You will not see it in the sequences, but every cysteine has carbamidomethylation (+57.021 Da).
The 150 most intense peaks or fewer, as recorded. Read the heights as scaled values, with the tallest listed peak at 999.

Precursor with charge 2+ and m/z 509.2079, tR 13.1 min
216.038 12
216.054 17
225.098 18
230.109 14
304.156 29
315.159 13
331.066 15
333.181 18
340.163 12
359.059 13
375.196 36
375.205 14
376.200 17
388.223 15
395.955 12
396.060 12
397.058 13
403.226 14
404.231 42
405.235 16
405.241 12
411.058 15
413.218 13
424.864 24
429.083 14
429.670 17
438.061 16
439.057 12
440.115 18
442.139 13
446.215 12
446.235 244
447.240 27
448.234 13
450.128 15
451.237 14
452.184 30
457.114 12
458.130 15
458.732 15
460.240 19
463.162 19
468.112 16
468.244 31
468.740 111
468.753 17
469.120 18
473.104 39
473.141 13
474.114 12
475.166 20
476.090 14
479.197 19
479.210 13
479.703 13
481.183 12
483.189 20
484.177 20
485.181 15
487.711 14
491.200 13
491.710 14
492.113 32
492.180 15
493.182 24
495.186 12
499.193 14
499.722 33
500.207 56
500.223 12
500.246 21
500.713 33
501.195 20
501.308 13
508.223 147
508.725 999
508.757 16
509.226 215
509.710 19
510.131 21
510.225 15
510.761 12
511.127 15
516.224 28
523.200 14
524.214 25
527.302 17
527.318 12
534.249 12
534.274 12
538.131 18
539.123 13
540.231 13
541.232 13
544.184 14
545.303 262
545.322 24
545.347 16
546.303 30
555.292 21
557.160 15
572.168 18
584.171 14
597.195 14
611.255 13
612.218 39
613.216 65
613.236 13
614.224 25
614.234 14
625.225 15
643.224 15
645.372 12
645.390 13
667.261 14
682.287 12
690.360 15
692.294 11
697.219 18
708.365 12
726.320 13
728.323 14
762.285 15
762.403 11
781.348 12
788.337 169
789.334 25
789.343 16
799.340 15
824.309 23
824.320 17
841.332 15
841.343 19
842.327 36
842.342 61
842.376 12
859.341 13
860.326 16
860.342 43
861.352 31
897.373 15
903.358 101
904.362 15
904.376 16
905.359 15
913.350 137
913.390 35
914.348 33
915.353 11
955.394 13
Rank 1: NDY[+79.9663]VAAER
P(correct): 99%
Molecular formula: C39H61N12O18P
Calculated mass: 1016.3964 Da
Precursor error: +4.7 ppm
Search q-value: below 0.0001
Protein match: Gamma-soluble NSF attachment protein (NAPG, Q99747)
Protein positions: 208-215
Taxon: Homo sapiens
Measured neutral mass: 1016.401 Da
Order not fixed by the main ion series: E7-R8
Annotated peaks: 545.303 (y5), 446.235 (y4), 788.337 (y6), 903.358 (y7), 500.207 (parent-H2O++), 473.104 (b3), 375.196 (y3), 500.713 (parent-H2O++ M+1), 452.184 (y7++), 546.303 (y5 M+1), 304.156 (y2), 447.240 (y4 M+1), 789.334 (y6 M+1), 697.219 (b6-NH3), 572.168 (b4), 376.200 (y3 M+1), 527.302 (y5-H2O), 789.343 (y6 M+1), 485.181 (internal-Y[+79.9663]VAA), 458.130 (internal-DY[+79.9663]V), 905.359 (y7 M+2), 643.224 (b5), 904.362 (y7 M+1)

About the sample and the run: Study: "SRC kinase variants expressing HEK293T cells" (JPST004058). The biological source of the sample is Homo sapiens. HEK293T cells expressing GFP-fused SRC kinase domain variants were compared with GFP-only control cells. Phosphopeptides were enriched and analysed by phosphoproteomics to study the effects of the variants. Sample details: strain: HEK293T; material: cell lysate; extract: TiO2 phosphopeptide enrichment. Enzymatic digestion was performed using trypsin.